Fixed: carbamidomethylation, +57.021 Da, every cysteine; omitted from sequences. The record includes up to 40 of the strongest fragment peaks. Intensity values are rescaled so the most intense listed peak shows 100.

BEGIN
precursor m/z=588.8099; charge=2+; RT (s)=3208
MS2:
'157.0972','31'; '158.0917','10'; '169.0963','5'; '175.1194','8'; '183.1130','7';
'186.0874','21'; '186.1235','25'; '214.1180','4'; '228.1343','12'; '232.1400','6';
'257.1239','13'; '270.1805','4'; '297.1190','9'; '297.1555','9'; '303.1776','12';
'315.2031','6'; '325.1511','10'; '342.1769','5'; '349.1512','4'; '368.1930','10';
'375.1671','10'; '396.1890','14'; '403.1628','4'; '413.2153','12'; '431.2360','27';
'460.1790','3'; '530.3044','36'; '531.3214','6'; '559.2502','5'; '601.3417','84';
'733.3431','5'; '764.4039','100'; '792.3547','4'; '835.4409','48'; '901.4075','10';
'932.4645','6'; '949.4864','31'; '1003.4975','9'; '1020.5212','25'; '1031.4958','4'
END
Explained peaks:
175.12 → y1 +R
232.14 → y2 +G
303.18 → y3 +A
431.24 → y4 +Q
530.30 → y5 +V
601.34 → y6 +A
764.40 → y7 +Y
835.44 → y8 +A
949.49 → y9 +N
1020.52 → y10 +A
157.10 → b2 +GV
228.13 → b3 +A
342.18 → b4 +N
413.22 → b5 +A
158.09 → y1-NH3
932.46 → y9-NH3
1003.50 → y10-NH3
325.15 → b4-NH3
396.19 → b5-NH3
559.25 → b6-NH3
186.09 → int AN
257.12 → int ANA
349.15 → int NAY
First choice: GVANAYAVQAGR [near certain]
Elemental formula: C50H81N17O16
Calculated monoisotopic mass: 1175.6047 Da
Bonds covered: 10 of 11
Organism: Aquifex aeolicus
Measured neutral mass: 1175.605 Da

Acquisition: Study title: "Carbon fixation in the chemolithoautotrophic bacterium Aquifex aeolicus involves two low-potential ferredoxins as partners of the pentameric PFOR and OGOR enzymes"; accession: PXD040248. Organism: Aquifex aeolicus. Experimental condition: strain: VF5; material: cells; medium: SME mineral medium with thiosulfate under H2/CO2; time: late exponential phase; extract: total protein extract (5% SDS), S-Trap digestion. Peptides were produced with trypsin as the protease. Fragmentation: HCD; instrument: Q Exactive.